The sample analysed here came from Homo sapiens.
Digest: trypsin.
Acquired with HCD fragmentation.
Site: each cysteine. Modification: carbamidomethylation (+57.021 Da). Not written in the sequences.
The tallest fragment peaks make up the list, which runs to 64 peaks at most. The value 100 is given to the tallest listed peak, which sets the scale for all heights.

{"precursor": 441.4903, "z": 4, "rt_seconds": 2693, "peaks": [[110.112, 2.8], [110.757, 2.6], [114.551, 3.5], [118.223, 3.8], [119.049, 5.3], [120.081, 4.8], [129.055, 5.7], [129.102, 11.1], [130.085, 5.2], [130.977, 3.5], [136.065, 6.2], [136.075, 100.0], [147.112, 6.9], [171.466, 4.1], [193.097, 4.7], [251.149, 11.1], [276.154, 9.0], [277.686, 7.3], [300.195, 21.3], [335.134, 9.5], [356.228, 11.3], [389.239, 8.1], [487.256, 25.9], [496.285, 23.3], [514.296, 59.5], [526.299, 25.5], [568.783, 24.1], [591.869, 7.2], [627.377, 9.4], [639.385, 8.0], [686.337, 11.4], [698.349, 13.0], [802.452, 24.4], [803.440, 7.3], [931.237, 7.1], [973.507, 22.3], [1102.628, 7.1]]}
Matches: {"ASKGGLIYGNYLHLEK": "almost certain"}
PTMs: none | Precursor error: -5.3 ppm | Backbone bonds with an ion: 9 of 15 | Species: Homo sapiens | Observed mass: 1761.932 Da | Order not fixed by the main ion series: A1-L6, G9-N10
Fragment annotation: Imm-Y (136.08); b6 (514.30); y8^2 (487.26); y4 (526.30); y6 (802.45); y9^2 (568.78); b6-H2O (496.29); y8 (973.51); KGGL internal (356.23); LH internal (251.15); y1-H2O (129.10); YGN internal (335.13); b7 (627.38); y2 (276.15); y3 (389.24); y5 (639.39); y1 (147.11); y1-NH3 (130.09)